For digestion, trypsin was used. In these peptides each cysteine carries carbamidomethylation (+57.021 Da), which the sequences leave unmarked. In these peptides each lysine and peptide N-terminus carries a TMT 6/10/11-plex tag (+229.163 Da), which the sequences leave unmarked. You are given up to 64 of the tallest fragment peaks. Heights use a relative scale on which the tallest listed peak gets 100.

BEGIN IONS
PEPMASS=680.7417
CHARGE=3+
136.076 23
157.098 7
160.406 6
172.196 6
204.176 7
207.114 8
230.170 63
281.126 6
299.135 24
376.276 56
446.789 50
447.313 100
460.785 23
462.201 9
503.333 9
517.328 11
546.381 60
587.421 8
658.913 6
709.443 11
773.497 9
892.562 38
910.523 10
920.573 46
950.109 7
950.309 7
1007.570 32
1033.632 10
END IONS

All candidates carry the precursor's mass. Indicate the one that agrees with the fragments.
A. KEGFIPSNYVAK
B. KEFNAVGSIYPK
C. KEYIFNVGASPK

Choose A, KEGFIPSNYVAK. The b and y ion matches total 12 for A, 2 for B and 2 for C.

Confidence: 99%
Fragment assignments: 136.08: Y immonium; 230.17: whole tag; 281.13: int(PSN-H2O); 299.14: int(PSN); 376.28: y(1); 447.31: y(2); 460.79: b(4)++; 462.20: int(PSNY); 517.33: b(5)++; 546.38: y(3); 587.42: b(1); 709.44: y(4); 773.50: b(3); 892.56: a(4); 910.52: y(6); 920.57: b(4); 1007.57: y(7); 1033.63: b(5)